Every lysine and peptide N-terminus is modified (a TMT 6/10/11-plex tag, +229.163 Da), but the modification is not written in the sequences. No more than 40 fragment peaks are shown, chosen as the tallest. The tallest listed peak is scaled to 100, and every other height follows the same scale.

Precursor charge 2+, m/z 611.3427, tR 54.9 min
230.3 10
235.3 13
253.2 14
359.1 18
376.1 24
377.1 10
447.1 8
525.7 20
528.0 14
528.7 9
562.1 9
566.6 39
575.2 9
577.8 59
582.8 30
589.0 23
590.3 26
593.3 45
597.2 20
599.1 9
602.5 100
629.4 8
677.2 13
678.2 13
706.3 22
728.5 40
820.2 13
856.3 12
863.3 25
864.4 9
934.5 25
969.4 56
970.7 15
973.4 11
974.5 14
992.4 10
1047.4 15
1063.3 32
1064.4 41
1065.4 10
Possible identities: {"ESFINNLR": 0.99}
Monoisotopic mass: 1220.6716 Da; Precursor mass error: -0.6 ppm; Matched intensity: 32%; Backbone bonds with an ion: 6 of 7; Species: Homo sapiens; Order not shown by the fragments: S2-F3
Peaks accounted for:
359.1	b1
575.2	b3-H2O
593.3	b3
602.5	precursor-H2O++
629.4	y5
706.3	b4
820.2	b5
863.3	y7
864.4	y7 13C
934.5	b6
1047.4	b7

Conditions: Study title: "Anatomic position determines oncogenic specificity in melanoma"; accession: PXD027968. The sample was sourced from Homo sapiens. Experimental condition: strain: WM3918; material: melanoma cells; genotype: CRKL overexpression; extract: anti-V5 immunoprecipitation; multiplexed groups: V5-tagged CRKL bait (6 replicates) and untagged CRKL control (5 replicates). Enzyme: trypsin. Run on Orbitrap Fusion Lumos, fragmented with CID. Fragment tolerance: 0.5 m/z.